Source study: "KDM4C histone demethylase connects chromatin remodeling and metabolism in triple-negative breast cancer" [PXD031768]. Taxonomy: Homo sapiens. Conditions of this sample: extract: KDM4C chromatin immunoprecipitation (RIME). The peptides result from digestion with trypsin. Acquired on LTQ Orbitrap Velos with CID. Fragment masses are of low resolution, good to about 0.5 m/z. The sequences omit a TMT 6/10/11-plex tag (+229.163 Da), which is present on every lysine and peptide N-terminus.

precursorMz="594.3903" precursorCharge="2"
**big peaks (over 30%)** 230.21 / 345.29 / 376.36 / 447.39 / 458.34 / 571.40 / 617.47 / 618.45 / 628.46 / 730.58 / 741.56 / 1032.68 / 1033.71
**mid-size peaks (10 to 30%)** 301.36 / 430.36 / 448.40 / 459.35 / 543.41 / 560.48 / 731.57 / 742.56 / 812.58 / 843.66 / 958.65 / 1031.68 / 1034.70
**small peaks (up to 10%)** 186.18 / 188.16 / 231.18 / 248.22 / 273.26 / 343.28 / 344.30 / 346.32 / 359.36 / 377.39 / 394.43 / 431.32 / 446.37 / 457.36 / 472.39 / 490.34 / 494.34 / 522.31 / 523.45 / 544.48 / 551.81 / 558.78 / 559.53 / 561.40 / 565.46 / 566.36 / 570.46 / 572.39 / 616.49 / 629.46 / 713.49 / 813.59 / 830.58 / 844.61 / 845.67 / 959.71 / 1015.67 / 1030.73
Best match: DLIGIAK, 0.99
Modifications: only the fixed ones; Molecular formula: C49[13C]8H100N10[15N]2O14; Error: -2.6 ppm; Explained intensity: 66%; Bonds covered: 6 of 6; Protein: Probable ATP-dependent RNA helicase DDX46 (DDX46, Q7L014); Residues the ladder does not order: none
Interpreted peaks:
345.29,b1
359.36,y1-NH3
376.36,y1
377.39,y1 iso1
430.36,a2 or y2-NH3
447.39,y2
448.40,y2 iso1
458.34,b2
459.35,b2 iso1
543.41,a3 or y3-NH3
560.48,y3
561.40,y3 iso1
571.40,b3
572.39,b3 iso1
617.47,y4
618.45,y4 iso1
628.46,b4
629.46,b4 iso1
713.49,y5-NH3 or a5
730.58,y5
731.57,y5 iso1
741.56,b5
742.56,b5 iso1
812.58,b6
813.59,b6 iso1
843.66,y6
844.61,y6 iso1